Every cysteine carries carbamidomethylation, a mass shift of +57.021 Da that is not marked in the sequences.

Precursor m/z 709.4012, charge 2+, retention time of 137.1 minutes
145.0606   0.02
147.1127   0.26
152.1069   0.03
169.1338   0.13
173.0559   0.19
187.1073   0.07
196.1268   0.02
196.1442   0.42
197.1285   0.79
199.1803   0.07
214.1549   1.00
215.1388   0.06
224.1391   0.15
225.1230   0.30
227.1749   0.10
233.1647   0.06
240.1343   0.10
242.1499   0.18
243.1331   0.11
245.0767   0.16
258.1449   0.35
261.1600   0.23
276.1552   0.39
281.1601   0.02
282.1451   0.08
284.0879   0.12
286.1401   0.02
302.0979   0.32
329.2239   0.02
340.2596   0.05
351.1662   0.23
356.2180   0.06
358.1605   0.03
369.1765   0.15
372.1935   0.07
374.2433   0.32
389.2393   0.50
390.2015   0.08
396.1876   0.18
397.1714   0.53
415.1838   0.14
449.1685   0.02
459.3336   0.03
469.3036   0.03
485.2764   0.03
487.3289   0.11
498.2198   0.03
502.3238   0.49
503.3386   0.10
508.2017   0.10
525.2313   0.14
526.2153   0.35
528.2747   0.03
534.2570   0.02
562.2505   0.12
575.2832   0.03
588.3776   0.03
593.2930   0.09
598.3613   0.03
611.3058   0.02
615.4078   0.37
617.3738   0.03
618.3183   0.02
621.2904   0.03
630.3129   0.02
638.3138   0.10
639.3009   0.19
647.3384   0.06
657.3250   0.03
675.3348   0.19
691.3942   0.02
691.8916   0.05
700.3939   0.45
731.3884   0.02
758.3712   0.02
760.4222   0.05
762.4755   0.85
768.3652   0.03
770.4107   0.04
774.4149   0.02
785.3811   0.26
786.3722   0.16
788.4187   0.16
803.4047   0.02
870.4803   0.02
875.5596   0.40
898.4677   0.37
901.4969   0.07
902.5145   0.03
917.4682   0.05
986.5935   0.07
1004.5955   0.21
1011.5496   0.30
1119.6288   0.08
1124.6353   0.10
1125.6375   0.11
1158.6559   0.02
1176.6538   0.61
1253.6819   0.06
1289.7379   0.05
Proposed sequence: QIGDEIFLLLEK
Match probability: 99%
Modified residues: none; Formula: C66H108N14O20; Explained intensity: 77%; Cleavages seen: 11 of 11; From protein: Uncharacterized protein (Bd1687, Q6MME7); Residues: 132-143; Species: Bdellovibrio bacteriovorus
Interpreted peaks: 145.0606 (internal-GD-CO) | 147.1127 (y1) | 173.0559 (internal-GD) | 199.1803 (internal-LL-CO) | 214.1549 (a2) | 215.1388 (internal-EI-CO) | 224.1391 (b2-H2O) | 225.1230 (b2-NH3) | 227.1749 (internal-LL) | 233.1647 (internal-IF-CO) | 242.1499 (b2) | 243.1331 (internal-EI) | 245.0767 (internal-DE) | 258.1449 (y2-H2O) | 261.1600 (internal-IF) | 276.1552 (y2) | 281.1601 (b3-H2O) | 282.1451 (b3-NH3) | 284.0879 (internal-GDE-H2O) | 286.1401 (internal-IGD) | 302.0979 (internal-GDE) | 340.2596 (internal-LLL) | 356.2180 (internal-LLE) | 358.1605 (internal-DEI) | 372.1935 (internal-EIF-H2O) | 374.2433 (internal-IFL) | 389.2393 (y3) | 390.2015 (internal-EIF) | 396.1876 (b4-H2O) | 397.1714 (b4-NH3) | 415.1838 (internal-IGDE) | 469.3036 (internal-LLLE) | 487.3289 (internal-IFLL) | 502.3238 (y4) | 525.2313 (b5-H2O) | 526.2153 (b5-NH3) | 615.4078 (y5) | 638.3138 (b6-H2O) | 639.3009 (b6-NH3) | 700.3939 (prec-H2O^2) | 762.4755 (y6) | 785.3811 (b7-H2O) | 786.3722 (b7-NH3) | 875.5596 (y7) | 898.4677 (b8-H2O) | 986.5935 (y8-H2O) | 1004.5955 (y8) | 1011.5496 (b9-H2O) | 1119.6288 (y9) | 1124.6353 (b10-H2O) | 1125.6375 (b10-H2O isotope) | 1176.6538 (y10) | 1253.6819 (b11-H2O) | 1289.7379 (y11)

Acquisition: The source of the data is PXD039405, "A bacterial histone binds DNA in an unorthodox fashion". Recorded for this sample: organism: Bdellovibrio bacteriovorus; material: cells; extract: whole cell extract; method: Q Exactive, HCD, 120 min gradient. The digest was prepared with trypsin. Spectra were acquired by HCD fragmentation.